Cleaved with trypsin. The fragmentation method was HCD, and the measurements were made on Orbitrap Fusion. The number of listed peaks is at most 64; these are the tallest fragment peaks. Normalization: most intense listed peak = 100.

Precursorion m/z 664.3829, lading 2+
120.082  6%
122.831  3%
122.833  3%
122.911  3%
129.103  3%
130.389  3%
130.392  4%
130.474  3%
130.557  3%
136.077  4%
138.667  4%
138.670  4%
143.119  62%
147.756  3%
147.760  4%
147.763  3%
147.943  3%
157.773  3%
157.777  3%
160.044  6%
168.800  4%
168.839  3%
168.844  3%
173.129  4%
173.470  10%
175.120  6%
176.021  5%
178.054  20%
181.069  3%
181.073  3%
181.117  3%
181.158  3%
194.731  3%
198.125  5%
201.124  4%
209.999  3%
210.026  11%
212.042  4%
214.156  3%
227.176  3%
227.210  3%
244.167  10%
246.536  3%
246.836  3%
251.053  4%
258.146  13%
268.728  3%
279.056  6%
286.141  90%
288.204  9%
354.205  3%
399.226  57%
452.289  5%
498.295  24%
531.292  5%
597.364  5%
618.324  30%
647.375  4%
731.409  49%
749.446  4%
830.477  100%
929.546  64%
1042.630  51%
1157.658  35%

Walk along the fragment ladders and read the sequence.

Precursor record: m/z 664.3829 | charge 2+ | neutral mass 1326.751 Da.

y series read C-terminus first; origin at water plus a proton (19.018):
y1 175.120: +156.102 = R
y2 288.204: +113.084 = L/I
y4 531.292: +243.088 = a gap, perhaps D + Q, or E + N, or G + W
y5 618.324: +87.032 = S
y6 731.409: +113.085 = L/I
y7 830.477: +99.068 = V
y8 929.546: +99.069 = V
y9 1042.630: +113.084 = L/I
y10 1157.658: +115.028 = D
Gap between the last y ion and the whole peptide (MH+): 170.10 = L/I with the terminal +57.02

b ladder as read from the N-terminus, with a proton (1.007) as the base:
b2 286.141: +285.134 = a gap, perhaps E + R, or V + W
b3 399.226: +113.085 = L/I
b4 498.295: +99.069 = V
b5 597.364: +99.069 = V

The steps fix [Carbamidomethyl]-LDLVVLS{243.088}LR, where a mass stands for residues that they leave open. I and L are not distinguished.

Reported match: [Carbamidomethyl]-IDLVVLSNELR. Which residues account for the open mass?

243.088 Da is NE, whose residues add up to 243.086.
Total: 1326.751 Da calculated, 1326.751 Da from the precursor.

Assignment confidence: 85%
Annotation: y7 at 830.477, b2 at 286.141, y8 at 929.546, a1 at 143.119, b3 at 399.226, y9 at 1042.630, y6 at 731.409, y10 at 1157.658, y5 at 618.324, b4 at 498.295, a2 at 258.146, y2 at 288.204, y1 at 175.120, y4 at 531.292, b5 at 597.364, internal LS-CO at 173.129, internal LS at 201.124